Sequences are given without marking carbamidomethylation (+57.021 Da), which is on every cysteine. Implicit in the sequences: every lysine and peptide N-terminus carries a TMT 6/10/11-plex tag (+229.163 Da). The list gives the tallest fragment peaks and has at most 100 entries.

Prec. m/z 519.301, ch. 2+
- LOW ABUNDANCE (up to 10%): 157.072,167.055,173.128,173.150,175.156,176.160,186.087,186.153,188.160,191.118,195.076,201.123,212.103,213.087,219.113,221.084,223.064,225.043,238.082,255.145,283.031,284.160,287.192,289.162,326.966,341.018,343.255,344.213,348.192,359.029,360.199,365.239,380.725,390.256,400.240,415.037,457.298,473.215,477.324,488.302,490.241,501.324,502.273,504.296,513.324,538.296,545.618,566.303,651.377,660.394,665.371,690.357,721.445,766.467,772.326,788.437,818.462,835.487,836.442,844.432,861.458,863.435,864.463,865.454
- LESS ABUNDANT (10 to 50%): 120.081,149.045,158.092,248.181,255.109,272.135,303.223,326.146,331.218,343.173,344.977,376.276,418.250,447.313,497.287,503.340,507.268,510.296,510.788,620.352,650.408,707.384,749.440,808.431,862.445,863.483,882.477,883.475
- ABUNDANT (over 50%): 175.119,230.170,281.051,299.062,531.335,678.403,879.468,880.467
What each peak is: {"F immonium": 120.081, "y1-NH3": 158.092, "internal SL-CO": 173.128, "y1": 175.119, "internal AN": 186.087, "internal FA-CO": 191.118, "internal SL": 201.123, "internal FA": 219.113, "intact tag": 230.170, "y2-NH3": 272.135, "y2": 289.162, "a1": 303.223, "b1": 331.218, "y3-NH3": 343.173, "internal SLF": 348.192, "y3": 360.199, "a2": 390.256, "b2-H2O": 400.240, "b2": 418.250, "y4-NH3": 490.241, "a3": 503.340, "y4": 507.268, "precursor-H2O^2": 510.296, "precursor-NH3^2": 510.788, "b3-H2O": 513.324, "b3": 531.335, "y5": 620.352, "a4": 650.408, "b4-H2O": 660.394, "b4": 678.403, "y6-NH3": 690.357, "y6": 707.384, "a5": 721.445, "b5": 749.440, "a6": 835.487, "b6": 863.483}
First choice: TSLFANR (confidence 99%)
Modifications: only the fixed ones; Monoisotopic mass: 1036.5868 Da; Bond coverage: 6 of 6; Protein: Arf-GAP with GTPase, ANK repeat and PH domain-containing protein 2 (Agap2, Q8CGU4); Organism: Rattus norvegicus; Observed mass: 1036.587 Da

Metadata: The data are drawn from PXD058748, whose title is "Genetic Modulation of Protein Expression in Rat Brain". Source species: Rattus norvegicus. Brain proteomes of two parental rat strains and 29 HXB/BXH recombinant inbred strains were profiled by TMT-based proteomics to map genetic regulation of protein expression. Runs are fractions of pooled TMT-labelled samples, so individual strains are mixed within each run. The sample: material: whole brain. The digestion used trypsin. For these measurements the instrument was Orbitrap Fusion and fragmentation was done by HCD.